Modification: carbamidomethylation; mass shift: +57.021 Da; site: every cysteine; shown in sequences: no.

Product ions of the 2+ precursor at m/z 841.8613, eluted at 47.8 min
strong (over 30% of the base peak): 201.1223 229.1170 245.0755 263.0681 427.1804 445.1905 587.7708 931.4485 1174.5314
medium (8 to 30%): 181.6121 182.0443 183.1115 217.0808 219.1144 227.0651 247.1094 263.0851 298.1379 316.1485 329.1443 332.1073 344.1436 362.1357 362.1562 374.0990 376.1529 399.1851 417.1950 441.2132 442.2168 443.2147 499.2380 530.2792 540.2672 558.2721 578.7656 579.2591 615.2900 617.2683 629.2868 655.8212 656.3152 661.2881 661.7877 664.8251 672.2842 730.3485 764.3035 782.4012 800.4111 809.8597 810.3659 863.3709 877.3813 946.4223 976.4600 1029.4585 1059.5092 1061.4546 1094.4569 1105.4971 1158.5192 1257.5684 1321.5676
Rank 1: LDSELKNMQDM[+15.9949]VED (99%)
Elemental formula: C67H111N17O29S2
Calculated mass: 1681.7175 Da
Precursor error: -5.6 ppm
Backbone bonds with an ion: 10 of 13
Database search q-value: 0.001
Protein: Keratin, type II cytoskeletal 1 (KRT1, P04264)
Protein positions: 252-265
Observed mass: 1681.708 Da
Residues whose order the peaks leave open: L1-D2, K6-N7, E13-D14
Peak identities: 229.1170 b(2), 245.0755 y(2)-H2O, 587.7708 b(10)^2, 1174.5314 b(10), 445.1905 b(4), 263.0681 int. DM[+15.9949], 201.1223 a(2), 427.1804 b(4)-H2O, 931.4485 b(8), 1059.5092 b(9), 800.4111 b(7), 558.2721 b(5), 217.0808 int. SE, 316.1485 b(3), 219.1144 int. M[+15.9949]V-CO, 362.1357 int. DM[+15.9949]V, 247.1094 int. M[+15.9949]V, 1061.4546 y(9)-CH4SO, 1321.5676 b(11), 1257.5684 b(11)-CH4SO, 579.2591 b(10)-NH3^2, 661.7877 b(11)^2 isotope, 530.2792 a(5), 810.3659 parent-CH4SO^2 isotope, 540.2672 b(5)-H2O, 578.7656 b(10)-H2O^2, 298.1379 b(3)-H2O, 332.1073 int. DSE, 344.1436 y(3)-H2O, 263.0851 y(2), 376.1529 int. M[+15.9949]VE, 809.8597 parent-CH4SO^2, 661.2881 b(11)^2, 782.4012 b(7)-H2O, 362.1562 y(3), 417.1950 a(4)

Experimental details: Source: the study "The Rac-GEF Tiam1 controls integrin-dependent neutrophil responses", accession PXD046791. Source organism: Mus musculus. Recorded for this sample: material: neutrophils; treatment: fMLP; bait GST-Rac1-G15A; extract: GST-Rac1-G15A pull-down, high-pH reversed-phase fractions. The peptides result from digestion with trypsin. Acquisition: HCD on Orbitrap Fusion Lumos.